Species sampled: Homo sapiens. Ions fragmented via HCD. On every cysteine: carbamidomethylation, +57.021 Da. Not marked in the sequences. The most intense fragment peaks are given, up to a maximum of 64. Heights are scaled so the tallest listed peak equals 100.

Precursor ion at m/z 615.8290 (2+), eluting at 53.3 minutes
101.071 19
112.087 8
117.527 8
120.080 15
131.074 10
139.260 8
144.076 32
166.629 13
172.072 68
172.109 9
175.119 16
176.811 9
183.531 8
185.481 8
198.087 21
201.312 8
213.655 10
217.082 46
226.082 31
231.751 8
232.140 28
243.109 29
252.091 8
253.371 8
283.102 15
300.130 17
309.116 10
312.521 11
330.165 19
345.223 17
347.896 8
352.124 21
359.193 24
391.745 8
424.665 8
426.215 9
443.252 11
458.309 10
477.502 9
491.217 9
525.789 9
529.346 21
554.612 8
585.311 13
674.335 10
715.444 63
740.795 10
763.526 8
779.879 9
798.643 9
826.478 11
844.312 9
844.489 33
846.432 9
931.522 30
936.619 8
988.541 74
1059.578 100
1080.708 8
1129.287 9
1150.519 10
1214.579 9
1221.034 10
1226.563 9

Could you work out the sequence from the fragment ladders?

Given a precursor m/z of 615.8290 and a charge of 2+, the neutral mass equals 1229.643 Da.

Series: y; read from: C-terminus; start: water plus a proton (19.018):
y1 175.119: +156.101 = R
y2 232.140: +57.021 = G
y3 345.223: +113.083 = L/I
y4 458.309: +113.086 = L/I
y5 529.346: +71.037 = A
y? 715.444: +186.098 = possibly W, or S + V (order not shown)
y? 844.489: +129.045 = E
y? 931.522: +87.033 = S
y? 988.541: +57.019 = G
y? 1059.578: +71.037 = A
MH+ minus the last y ion: 171.07 = possibly G + N (order not shown)

Beginning at a proton (1.007), read the b ions from the N-terminus:
b? 172.072: +171.065 = possibly G + N (order not shown)
b? 243.109: +71.037 = A
b? 300.130: +57.021 = G

These singly charged ions give only part of the sequence: <171.065>AGSE<186.098>ALLGR. Any L could be I.

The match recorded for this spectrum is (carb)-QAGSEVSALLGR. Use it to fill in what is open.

(carb)-Q weighs 171.064, for the gap of 171.065.
VS weighs 186.100, for the gap of 186.098.
Its calculated mass is 1229.636 Da, and the precursor gives 1229.643.

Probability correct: 0.99
Interpreted peaks:
ion	m/z
y1 +R	175.119
y2 +G	232.140
y3 +L	345.223
y4 +L	458.309
y5 +A	529.346
y7 +VS	715.444
y8 +E	844.489
y9 +S	931.522
y10 +G	988.541
y11 +A	1059.578
b1 +(carb)-Q	172.072
b2 +A	243.109
b3 +G	300.130
y8-H2O	826.478
b2-NH3	226.082
b3-NH3	283.102
a1	144.076
int(SE)	217.082
immonium Q	101.071
immonium R-NH3	112.087